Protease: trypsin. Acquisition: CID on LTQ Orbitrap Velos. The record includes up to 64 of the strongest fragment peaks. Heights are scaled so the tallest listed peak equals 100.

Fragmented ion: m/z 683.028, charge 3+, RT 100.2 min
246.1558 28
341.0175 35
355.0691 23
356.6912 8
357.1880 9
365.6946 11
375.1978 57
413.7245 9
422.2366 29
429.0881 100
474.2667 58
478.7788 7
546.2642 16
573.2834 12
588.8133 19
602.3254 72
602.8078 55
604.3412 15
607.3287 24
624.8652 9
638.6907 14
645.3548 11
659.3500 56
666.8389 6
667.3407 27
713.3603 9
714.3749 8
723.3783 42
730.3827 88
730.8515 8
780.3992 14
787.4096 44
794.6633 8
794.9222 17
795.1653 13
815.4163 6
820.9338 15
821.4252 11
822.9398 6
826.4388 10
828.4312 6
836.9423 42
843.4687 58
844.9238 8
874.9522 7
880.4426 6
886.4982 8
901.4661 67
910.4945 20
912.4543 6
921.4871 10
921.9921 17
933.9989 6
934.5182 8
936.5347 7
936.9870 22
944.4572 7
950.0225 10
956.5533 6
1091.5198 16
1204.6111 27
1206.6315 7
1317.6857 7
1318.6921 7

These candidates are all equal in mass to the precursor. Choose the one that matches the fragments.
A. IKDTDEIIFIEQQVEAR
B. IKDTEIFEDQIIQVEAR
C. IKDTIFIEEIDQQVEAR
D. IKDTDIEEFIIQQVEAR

The answer is D. Matches (b and y ions) = 15 for A, 14 for B, 13 for C and 24 for D.

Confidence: almost certain, 99%
Assignments:
| m/z | ion |
|---|---|
| 246.16 | y2 |
| 375.20 | y3 |
| 474.27 | y4 |
| 602.33 | y5 |
| 730.38 | y6 |
| 365.69 | y6++ |
| 843.47 | y7 |
| 422.24 | y7++ |
| 956.55 | y8 |
| 478.78 | y8++ |
| 573.28 | b5 |
| 815.42 | b7 |
| 944.46 | b8 |
| 1091.52 | b9 |
| 546.26 | b9++ |
| 1204.61 | b10 |
| 602.81 | b10++ |
| 1317.69 | b11 |
| 659.35 | b11++ |
| 723.38 | b12++ |
| 787.41 | b13++ |
| 836.94 | b14++ |
| 901.47 | b15++ |
| 936.99 | b16++ |
| 357.19 | y3-H2O |
| 713.36 | y6-NH3 |
| 356.69 | y6-H2O++ |
| 826.44 | y7-NH3 |
| 413.72 | y7-NH3++ |
| 714.37 | b12-H2O++ |
| 828.43 | b14-NH3++ |
| 1318.69 | b11 M+1 |